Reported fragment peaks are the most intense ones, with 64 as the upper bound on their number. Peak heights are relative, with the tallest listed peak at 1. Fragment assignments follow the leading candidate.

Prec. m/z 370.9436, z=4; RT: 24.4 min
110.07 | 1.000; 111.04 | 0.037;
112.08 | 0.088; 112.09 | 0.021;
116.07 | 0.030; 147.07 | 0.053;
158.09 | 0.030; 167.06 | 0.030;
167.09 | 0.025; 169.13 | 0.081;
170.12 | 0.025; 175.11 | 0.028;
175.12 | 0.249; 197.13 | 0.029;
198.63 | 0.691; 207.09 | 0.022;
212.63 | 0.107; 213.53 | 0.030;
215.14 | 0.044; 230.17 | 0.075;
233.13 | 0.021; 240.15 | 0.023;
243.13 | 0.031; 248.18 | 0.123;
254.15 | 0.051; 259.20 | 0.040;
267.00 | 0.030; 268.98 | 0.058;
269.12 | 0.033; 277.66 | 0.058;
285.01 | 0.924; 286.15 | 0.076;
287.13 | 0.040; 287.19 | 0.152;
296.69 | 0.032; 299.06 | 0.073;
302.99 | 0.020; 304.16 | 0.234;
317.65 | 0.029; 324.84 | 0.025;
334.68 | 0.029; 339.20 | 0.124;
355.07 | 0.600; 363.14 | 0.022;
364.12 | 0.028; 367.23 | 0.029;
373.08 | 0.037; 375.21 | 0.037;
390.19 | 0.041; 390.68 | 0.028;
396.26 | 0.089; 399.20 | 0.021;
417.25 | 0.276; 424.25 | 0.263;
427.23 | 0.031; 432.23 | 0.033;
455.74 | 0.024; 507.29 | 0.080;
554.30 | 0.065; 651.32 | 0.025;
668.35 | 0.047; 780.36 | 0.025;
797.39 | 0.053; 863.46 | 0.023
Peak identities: {"y1 +R": 175.12, "y2 +E": 304.16, "y3 +I": 417.25, "y4 +H": 554.30, "y4++": 277.66, "y5 +N": 668.35, "y5++": 334.68, "y6 +E": 797.39, "y6++": 399.20, "y7++ +L": 455.74, "b1 +[TMT6plex]-G": 287.19, "b2 +H": 424.25, "b2++": 212.63, "b3++ +M[Oxidation]": 286.15, "y1-NH3": 158.09, "y2-NH3": 287.13, "y5-NH3": 651.32, "y6-NH3": 780.36, "y6-H2O++": 390.19, "y6-NH3++": 390.68, "b3-CH4SO": 507.29, "b6-CH4SO": 863.46, "a1": 259.20, "a2": 396.26, "int LE-CO": 215.14, "int LE": 243.13, "H immonium": 110.07, "R-NH3 immonium": 112.09, "whole tag": 230.17}
Suggested sequence: [TMT6plex]-GHM[Oxidation]LENHIER
ID confidence: confident
Explained intensity: 48%
Backbone bonds with an ion: 9 of 9
Neutral mass: 1479.745 Da
Residues the ladder does not order: none

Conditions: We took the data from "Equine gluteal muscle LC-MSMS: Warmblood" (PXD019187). The sample material stems from Equus caballus. The proteins underwent trypsin digestion. Spectrometer: Q Exactive HF.